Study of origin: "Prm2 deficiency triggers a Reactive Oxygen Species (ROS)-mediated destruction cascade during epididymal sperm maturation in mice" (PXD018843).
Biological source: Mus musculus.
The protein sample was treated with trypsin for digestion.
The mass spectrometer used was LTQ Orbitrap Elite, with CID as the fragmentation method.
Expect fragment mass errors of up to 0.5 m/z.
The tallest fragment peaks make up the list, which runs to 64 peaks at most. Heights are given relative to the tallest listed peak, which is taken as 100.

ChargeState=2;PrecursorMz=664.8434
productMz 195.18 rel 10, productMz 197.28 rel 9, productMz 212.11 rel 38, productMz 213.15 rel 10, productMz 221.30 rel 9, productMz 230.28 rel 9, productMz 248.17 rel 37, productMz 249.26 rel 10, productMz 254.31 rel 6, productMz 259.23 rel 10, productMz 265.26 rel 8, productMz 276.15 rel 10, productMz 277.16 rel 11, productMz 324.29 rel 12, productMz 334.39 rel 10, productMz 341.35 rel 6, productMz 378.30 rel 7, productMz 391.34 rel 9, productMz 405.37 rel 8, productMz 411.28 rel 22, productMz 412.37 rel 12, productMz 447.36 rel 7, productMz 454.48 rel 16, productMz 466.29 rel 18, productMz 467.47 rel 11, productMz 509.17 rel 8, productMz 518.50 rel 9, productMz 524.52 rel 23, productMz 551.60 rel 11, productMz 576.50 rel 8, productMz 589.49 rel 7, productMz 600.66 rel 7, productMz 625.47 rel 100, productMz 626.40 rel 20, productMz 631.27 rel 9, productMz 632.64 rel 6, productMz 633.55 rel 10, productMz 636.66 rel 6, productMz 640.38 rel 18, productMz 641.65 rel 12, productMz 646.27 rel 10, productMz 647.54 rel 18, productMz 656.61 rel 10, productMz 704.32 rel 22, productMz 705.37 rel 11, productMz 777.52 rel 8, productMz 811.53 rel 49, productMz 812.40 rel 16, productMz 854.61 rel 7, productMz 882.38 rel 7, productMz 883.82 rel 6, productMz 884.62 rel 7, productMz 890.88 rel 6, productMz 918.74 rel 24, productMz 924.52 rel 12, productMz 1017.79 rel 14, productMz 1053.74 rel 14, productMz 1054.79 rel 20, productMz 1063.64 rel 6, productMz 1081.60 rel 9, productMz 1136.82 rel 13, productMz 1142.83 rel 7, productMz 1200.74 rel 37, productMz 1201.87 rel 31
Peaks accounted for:
230.28  y2-18
248.17  y2 or a2
259.23  b2-17
276.15  b2
405.37  b3
411.28  y3
518.50  b4
524.52  y4
589.49  b5
625.47  y5
626.40  y5+i
704.32  b6
705.37  b6+i
811.53  y7
812.40  y7+i
918.74  b8
924.52  y8
1053.74  y9
1063.64  b9-18
1081.60  b9
1200.74  y10
1201.87  y10+i
Likeliest peptide: KM(ox)ELADTLYTK
Certainty: 99%
Lower-ranked matches: none in contention
Mods: oxidation on M2; Calculated mass: 1327.6694 Da; Mass error: +2.2 ppm; Order not fixed by the main ion series: T10-K11